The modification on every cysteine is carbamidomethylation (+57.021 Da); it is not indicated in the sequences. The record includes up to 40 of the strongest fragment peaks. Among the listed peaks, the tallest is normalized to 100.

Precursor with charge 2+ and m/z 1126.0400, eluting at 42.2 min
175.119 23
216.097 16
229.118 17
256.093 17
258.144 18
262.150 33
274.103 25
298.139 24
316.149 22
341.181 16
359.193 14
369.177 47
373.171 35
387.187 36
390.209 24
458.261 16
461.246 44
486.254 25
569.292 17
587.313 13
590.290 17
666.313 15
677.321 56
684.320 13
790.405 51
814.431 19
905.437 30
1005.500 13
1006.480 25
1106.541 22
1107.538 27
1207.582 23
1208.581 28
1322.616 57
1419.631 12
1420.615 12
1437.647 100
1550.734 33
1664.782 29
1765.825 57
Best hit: LDSAVTNLN[Deamidated]NTTTN[Deamidated]LSEAQSR 0.95
Mods: deamidation on N9 and deamidation on N14; Elemental formula: C90H151N27O40; Calculated mass: 2250.0612 Da; Error: +1.9 ppm; Cleavages seen: 19 of 20; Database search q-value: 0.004; Source protein: Flagellin (fliC, P04949); Protein's organism: Escherichia coli
Peak identities: 175.119: y1 | 216.097: int(TN) | 229.118: b2 | 256.093: int(DSA-H2O) | 258.144: int(SAV) | 262.150: y2 | 274.103: int(DSA) | 298.139: b3-H2O | 316.149: b3 | 359.193: a4 | 369.177: b4-H2O | 373.171: int(DSAV) | 387.187: b4 | 390.209: y3 | 458.261: a5 | 461.246: y4 | 486.254: b5 | 569.292: b6-H2O | 587.313: b6 | 590.290: y5 | 677.321: y6 | 684.320: b7-NH3 | 790.405: y7 | 814.431: b8 | 905.437: y8 | 1006.480: y9 | 1107.538: y10 | 1208.581: y11 | 1322.616: y12 | 1419.631: y13-H2O | 1420.615: y13-NH3 | 1437.647: y13 | 1550.734: y14 | 1664.782: y15 | 1765.825: y16

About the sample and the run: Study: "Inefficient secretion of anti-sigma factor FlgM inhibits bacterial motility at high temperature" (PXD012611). Taxonomy: Escherichia coli. SLS lysis with heat and sonication, reduction, alkylation, trypsin digestion, C18 cleanup; pooled peptides split into 6 high-pH fractions for library; nanoLC C18 on Q Exactive Plus, DDA top10 for library, DIA 19 windows for samples. Experimental condition: run type: fraction series; material: cells; pool: peptides of all growth temperatures (37°C and 42°C); extract: high pH reversed-phase peptide fraction. Digested with trypsin.